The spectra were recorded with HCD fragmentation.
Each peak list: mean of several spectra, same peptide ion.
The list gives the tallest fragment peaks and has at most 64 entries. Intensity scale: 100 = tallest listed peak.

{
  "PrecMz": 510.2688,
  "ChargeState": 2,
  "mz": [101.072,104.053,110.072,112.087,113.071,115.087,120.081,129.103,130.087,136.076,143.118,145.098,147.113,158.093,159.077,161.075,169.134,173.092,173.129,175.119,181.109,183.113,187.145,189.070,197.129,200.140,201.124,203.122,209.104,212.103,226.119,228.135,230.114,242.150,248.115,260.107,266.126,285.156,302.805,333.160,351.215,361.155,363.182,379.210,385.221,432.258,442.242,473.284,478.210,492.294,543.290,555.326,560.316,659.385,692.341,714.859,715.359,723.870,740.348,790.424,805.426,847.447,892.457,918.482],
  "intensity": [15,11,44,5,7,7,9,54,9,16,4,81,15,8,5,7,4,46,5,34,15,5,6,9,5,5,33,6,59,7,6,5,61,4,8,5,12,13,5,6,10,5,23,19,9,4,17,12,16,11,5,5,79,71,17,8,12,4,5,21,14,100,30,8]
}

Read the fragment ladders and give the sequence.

Taking the precursor at m/z 510.2688 with its charge of 2+, we get a neutral mass of 1018.523 Da.

y ladder from the C-terminus, baseline water + proton = 19.018:
y1 175.119: +156.101 = R
y 473.284: +298.165 = an unassigned stretch
y 560.316: +87.032 = S
y 659.385: +99.069 = V
y 790.424: +131.039 = M
y 847.447: +57.023 = G
y 918.482: +71.035 = A
Going from the last y ion to the whole peptide (MH+): 101.05 = T

Starting from a proton (1.007), the b series reads from the N-terminus:
b2 173.092: +172.085 = a gap that could be A + T
b3 230.114: +57.022 = G
b4 361.155: +131.041 = M

Reading, N- to C-terminus: TAGMVS<gap 298.165>R (unresolved stretches are given as masses).

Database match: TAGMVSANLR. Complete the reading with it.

ANL accounts for the 298.165 gap (calc. 298.164).
Calculated mass 1018.523 Da; observed 1018.523 Da.

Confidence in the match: 99%
Interpreted peaks:
y1	175.119
y4	473.284
y5	560.316
y6	659.385
y7	790.424
y8	847.447
y9	918.482
b2	173.092
b3	230.114
b4	361.155
y1-NH3	158.093
y3-NH3	385.221
y5-NH3	543.290
b3-H2O	212.103
a2	145.098
a4	333.160
int SA	159.077
int GM-CO	161.075
int GM	189.070
int NL-CO	200.140
int NL	228.135
int AGM	260.107
imm(M)	104.053
imm(R-NH3)	112.087